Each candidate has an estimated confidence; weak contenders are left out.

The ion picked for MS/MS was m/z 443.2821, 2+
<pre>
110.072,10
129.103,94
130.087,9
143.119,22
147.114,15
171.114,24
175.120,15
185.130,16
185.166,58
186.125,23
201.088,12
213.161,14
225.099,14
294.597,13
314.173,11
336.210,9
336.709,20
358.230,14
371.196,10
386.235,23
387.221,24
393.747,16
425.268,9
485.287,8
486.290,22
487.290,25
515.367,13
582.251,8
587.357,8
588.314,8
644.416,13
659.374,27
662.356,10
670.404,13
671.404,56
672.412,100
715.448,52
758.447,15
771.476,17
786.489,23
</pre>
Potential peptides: {"VAAEVIRK": "99%"}
Mods: none
Calculated mass: 884.5444 Da
Intensity explained: 34%
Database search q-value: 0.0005
From protein: Glycerophosphodiester phosphodiesterase domain protein (DEACI_1307, A0A8S0WML7)
Location: 143-150
Peak annotations:
129.103,y1-H2O
715.448,y6
171.114,b2
786.489,y7
143.119,a2
393.747,y7++
147.114,y1
358.230,y6++
644.416,y5
515.367,y4
371.196,b4
130.087,y1-NH3

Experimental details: Species: Acididesulfobacillus acetoxydans. The sample: strain: DSM 29876; material: cells; medium: anoxic basal medium with glycerol and yeast extract; time: mid-exponential phase; treatment: nitrate as electron acceptor (20 mM nitrate). For digestion, trypsin was used. Instrument used: Orbitrap Exploris 480. Fragmentation used: HCD.